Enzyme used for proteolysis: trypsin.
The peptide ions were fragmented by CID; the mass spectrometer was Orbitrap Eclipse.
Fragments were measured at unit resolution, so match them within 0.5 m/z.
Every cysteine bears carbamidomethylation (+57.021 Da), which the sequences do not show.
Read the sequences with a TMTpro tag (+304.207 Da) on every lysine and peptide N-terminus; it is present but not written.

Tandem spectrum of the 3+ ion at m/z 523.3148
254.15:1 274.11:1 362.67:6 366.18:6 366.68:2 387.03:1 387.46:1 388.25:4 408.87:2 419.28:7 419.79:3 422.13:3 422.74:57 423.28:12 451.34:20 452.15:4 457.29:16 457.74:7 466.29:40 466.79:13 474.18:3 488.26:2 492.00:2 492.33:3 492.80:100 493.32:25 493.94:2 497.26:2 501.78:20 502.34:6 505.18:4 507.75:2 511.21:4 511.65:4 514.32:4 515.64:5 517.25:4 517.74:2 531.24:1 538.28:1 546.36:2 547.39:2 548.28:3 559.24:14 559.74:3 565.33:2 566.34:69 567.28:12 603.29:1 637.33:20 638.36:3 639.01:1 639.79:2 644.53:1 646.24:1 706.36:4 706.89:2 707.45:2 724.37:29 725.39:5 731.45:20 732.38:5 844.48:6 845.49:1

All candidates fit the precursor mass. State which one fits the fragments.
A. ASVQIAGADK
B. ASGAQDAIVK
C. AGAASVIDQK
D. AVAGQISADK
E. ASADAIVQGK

D, i.e. AVAGQISADK. Count of matched b and y ions: 3 for A, 1 for B, 2 for C, 12 for D and 2 for E.

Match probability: 0.99
Ions assigned: 362.67: y4++ | 366.18: b5++ | 419.28: y5++ | 422.74: b6++ | 451.34: y1 | 452.15: y1 13C | 457.29: b2-H2O or b7-H2O++ | 466.29: b7++ | 492.80: b8-H2O++ | 501.78: b8++ | 548.28: y2-H2O | 559.24: b9++ | 566.34: y2 | 567.28: y2 13C | 637.33: y3 | 638.36: y3 13C | 706.36: y4-H2O | 724.37: y4 | 725.39: y4 13C | 731.45: b5 | 732.38: b5 13C | 844.48: b6 | 845.49: b6 13C